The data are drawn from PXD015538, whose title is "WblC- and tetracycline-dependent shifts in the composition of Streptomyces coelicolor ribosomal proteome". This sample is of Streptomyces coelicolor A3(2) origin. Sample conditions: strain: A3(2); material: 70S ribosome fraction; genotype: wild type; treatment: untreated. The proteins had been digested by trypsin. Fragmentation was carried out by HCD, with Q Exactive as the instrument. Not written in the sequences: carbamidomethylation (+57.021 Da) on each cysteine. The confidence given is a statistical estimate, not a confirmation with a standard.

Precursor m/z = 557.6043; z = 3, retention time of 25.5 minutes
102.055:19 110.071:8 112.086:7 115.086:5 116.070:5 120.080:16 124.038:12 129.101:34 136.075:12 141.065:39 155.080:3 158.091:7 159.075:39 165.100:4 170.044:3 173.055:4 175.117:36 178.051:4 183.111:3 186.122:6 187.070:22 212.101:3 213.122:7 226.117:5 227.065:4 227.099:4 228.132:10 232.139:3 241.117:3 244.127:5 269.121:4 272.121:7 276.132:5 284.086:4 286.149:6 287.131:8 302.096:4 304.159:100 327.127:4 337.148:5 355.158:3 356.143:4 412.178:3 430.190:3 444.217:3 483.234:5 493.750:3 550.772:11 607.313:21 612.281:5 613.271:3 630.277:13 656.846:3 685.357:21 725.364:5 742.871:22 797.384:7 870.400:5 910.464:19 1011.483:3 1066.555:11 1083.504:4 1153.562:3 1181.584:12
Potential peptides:
* GEDGVLNVTRPNDER	almost certain
Mods: none; Theoretical neutral mass: 1669.8020 Da; Mass error: -6.5 ppm; Cleavages seen: 10 of 14; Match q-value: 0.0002; Protein match: Large ribosomal subunit protein uL6 (rplF, P46786); Residues: 46-60; Organism: Streptomyces coelicolor
Peak annotations:
- 102.055: immonium E
- 112.086: immonium R-NH3
- 158.091: y1-NH3
- 159.075: a2
- 173.055: DG internal
- 175.117: y1
- 187.070: b2
- 212.101: PN internal
- 228.132: LN internal
- 272.121: DGV internal
- 284.086: b3-H2O
- 286.149: y2-H2O
- 287.131: y2-NH3
- 302.096: b3
- 304.159: y2
- 327.127: PND internal
- 444.217: y7++
- 493.750: y8++
- 550.772: y9++
- 607.313: y10++
- 630.277: y5
- 656.846: y11++
- 685.357: y12++
- 742.871: y13++
- 870.400: y7-NH3
- 1083.504: y9-NH3